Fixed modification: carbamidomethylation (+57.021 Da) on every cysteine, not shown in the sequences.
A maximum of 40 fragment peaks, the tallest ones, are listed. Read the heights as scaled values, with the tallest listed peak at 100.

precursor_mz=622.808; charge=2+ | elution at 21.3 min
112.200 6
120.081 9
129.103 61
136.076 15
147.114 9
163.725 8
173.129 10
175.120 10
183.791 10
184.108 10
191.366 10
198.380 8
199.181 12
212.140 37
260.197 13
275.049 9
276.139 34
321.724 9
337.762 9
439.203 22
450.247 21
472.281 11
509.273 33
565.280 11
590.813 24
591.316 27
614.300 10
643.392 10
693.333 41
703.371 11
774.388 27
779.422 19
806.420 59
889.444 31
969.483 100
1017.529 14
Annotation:
* 120.081 = imm F
* 136.076 = imm Y
* 175.120 = y_1
* 212.140 = b_2-CH4SO
* 276.139 = b_2
* 439.203 = b_3
* 450.247 = y_3
* 565.280 = y_4
* 590.813 = parent-CH4SO²⁺
* 591.316 = parent-CH4SO²⁺ isotope
* 614.300 = parent-NH3²⁺
* 693.333 = y_5
* 806.420 = y_6
* 969.483 = y_7
Leading candidate: M(+15.99)KYIQDFQR 0.99
Monoisotopic mass: 1243.6019 Da; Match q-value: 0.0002; Protein match: Nucleolar transcription factor 1 (UBTF, P17480); Organism: Homo sapiens; Order taken from the database: M1-K2, F7-Q8

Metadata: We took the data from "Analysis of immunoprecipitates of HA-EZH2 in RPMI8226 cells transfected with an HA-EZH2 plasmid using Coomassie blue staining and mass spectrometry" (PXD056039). The sample was prepared from Homo sapiens. The digestion used trypsin. The fragmentation method was HCD, and the measurements were made on LTQ Orbitrap.